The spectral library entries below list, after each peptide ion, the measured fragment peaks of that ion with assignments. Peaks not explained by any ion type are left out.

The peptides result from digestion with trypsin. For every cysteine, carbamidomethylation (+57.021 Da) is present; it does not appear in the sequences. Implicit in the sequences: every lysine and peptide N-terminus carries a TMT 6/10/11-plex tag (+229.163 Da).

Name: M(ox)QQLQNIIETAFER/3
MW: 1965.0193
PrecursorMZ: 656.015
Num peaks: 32
112.087 113 imm(R-NH3)
120.080 603 imm(F)
158.092 123 y1-NH3
175.118 999 y1
230.169 814 cleaved tag
287.134 92 y2-NH3
302.132 79 int. ETA
304.160 79 y2
356.191 78 int. LQN
377.204 264 b1
434.202 160 y3-NH3
441.264 164 b2-CH4SO
451.228 104 y3
505.264 275 b2
522.265 136 y4
569.322 518 b3-CH4SO
605.326 95 a3
623.312 492 y5
633.320 954 b3
682.405 217 b4-CH4SO
718.408 82 a4
734.342 98 y6-H2O
746.406 490 b4
752.353 624 y6
810.462 184 b5-CH4SO
865.437 930 y7
874.457 161 b5
924.511 202 b6-CH4SO
978.518 99 y8
988.504 162 b6
989.504 181 b6 13C
1092.558 168 y9
Reliability: very strong

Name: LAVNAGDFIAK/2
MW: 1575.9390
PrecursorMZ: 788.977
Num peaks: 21
120.081 96 imm(F)
230.170 999 cleaved tag
244.092 24 int. AGD
285.157 23 int. AVN
315.258 168 a1
343.253 299 b1
376.275 463 y1
386.295 76 a2
414.290 408 b2
447.312 251 y2
485.365 56 a3
513.357 209 b3
560.396 74 y3
599.407 25 a4
627.400 136 b4
698.437 52 b5
707.462 145 y4
870.484 136 b7
879.509 41 y6
1017.553 52 b8
1064.593 36 y8
Reliability: very strong